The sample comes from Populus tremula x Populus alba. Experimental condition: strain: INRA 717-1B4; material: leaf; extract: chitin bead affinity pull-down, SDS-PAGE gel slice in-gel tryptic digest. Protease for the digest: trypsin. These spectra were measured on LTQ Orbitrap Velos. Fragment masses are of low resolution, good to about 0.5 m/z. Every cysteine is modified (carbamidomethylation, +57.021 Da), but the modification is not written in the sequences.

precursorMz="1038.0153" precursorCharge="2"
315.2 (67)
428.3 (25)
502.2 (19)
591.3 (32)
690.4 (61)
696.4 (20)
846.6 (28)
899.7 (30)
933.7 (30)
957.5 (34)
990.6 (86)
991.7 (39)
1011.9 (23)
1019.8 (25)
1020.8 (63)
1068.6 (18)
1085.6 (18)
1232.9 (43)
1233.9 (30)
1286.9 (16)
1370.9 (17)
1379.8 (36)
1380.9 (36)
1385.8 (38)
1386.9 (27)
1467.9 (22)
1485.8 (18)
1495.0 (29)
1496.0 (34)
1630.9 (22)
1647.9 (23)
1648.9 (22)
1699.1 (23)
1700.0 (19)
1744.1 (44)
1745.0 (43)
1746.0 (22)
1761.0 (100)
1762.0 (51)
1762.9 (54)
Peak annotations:
* 315.2 = y3 +PAK
* 428.3 = y4 +I
* 591.3 = y5 +Y
* 690.4 = y6 +V
* 846.6 = y8 +GV
* 933.7 = y9 +S
* 990.6 = y10 +G
* 1232.9 = y12 +NQ
* 1379.8 = y13 +F
* 1495.0 = y14 +D
* 1699.1 = y16 +GF
* 899.7 = y17(2+) +V
* 696.4 = b6
* 957.5 = b8 +FN
* 1085.6 = b9 +Q
* 1286.9 = b12 +GSG
* 1385.8 = b13 +V
* 1647.9 = b15 +VY
* 1761.0 = b16 +I
* 1068.6 = b9-17
* 1467.9 = b14-17
* 1630.9 = b15-17
* 991.7 = y10+i
* 1233.9 = y12+i
* 1380.9 = y13+i
* 1386.9 = b13+i
* 1648.9 = b15+i
* 1700.0 = y16+i
* 1762.0 = b16+i
Putative peptide: YNVGFDFNQGSGVVYIPAK (0.99)
Modifications: none; Elemental formula: C97H139N23O28; Monoisotopic mass: 2074.0160 Da; Explained intensity: 74%; Neutral mass: 2074.016 Da; Order not fixed by the main ion series: Y1-N2, G4-F5, P17-K19